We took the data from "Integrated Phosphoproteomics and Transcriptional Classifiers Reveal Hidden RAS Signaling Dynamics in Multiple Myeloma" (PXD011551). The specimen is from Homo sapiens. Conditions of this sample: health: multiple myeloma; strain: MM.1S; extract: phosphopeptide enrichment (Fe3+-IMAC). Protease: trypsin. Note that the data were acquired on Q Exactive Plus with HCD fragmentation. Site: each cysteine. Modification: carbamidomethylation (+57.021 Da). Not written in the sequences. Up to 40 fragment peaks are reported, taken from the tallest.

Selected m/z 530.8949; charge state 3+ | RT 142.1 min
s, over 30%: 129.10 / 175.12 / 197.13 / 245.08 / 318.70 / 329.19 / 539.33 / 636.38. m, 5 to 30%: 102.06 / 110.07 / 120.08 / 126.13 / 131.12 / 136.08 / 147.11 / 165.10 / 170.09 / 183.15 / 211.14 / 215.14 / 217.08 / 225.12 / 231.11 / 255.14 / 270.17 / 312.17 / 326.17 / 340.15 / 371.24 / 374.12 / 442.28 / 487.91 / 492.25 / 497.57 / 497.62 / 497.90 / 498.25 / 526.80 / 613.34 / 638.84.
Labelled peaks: 175.12 y1 +R, 329.19 y3 +PG, 165.10 y3++, 442.28 y4 +L, 539.33 y5 +P, 270.17 y5++, 636.38 y6 +P, 318.70 y6++, 312.17 y3-NH3, 225.12 b2-H2O, 340.15 b3-H2O, 102.06 a1, 215.14 a2, 183.15 internal PL-CO, 211.14 internal PL, 217.08 internal DE-CO, 245.08 internal DE
Candidate peptides:
#1 ELDEEGS(ph)DPPLPGR, probability 90%
Modifications: phosphorylation on S7
Molecular formula: C63H100N17O29P
Monoisotopic mass: 1589.6610 Da
Precursor error: +1.1 ppm
Explained intensity: 60%
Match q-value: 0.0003
Protein: Protein cholesin (CHLSN, Q9BRJ6)
Residues: 169-182
Species: Homo sapiens